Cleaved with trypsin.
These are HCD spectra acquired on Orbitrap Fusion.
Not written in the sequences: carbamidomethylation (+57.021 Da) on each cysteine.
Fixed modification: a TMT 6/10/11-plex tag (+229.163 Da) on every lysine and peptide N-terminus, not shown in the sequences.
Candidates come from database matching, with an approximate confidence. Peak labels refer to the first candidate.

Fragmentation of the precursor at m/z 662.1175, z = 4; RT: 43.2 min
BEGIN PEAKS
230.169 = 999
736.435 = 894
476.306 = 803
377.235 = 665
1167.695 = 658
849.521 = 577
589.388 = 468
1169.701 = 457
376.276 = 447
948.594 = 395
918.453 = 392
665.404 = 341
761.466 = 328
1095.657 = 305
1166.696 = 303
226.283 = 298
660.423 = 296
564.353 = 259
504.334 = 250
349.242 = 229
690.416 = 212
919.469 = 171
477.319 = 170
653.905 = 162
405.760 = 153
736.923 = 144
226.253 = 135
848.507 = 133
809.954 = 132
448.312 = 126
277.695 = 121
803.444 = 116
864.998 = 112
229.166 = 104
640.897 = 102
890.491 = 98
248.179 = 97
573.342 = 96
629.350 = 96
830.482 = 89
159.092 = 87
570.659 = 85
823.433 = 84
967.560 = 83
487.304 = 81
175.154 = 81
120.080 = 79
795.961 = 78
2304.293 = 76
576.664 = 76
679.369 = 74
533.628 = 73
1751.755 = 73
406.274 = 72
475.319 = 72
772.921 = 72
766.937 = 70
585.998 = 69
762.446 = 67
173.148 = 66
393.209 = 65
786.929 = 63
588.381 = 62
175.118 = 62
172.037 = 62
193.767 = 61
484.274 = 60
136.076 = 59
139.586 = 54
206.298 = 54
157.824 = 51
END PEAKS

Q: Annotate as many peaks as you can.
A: 376.276: y1+ +K; 504.334: y2+ +Q; 690.416: y3+ +W; 761.466: y4+ +A; 890.491: y5+ +E; 576.664: y10+++; 573.342: b3+ +ITE; 803.444: b5+ +TE; 918.453: b6+ +D; 736.435: b9++ +PVK; 809.954: b10++ +F; 585.998: b11+++ +H; 487.304: y2-NH3+; 967.560: int PVKFHE; 120.080: immonium F; 159.092: immonium W; 230.169: tag ion

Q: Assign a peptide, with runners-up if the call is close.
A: ITETEDPVKFHEAWQK
Confidence in the match: confident

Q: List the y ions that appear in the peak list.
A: y1, y2, y3, y4, y5 and y10.

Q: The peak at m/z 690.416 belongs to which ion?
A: The peak at m/z 690.416 is assigned to y3+, which represents the last 3 residues (WQK), charge 1+.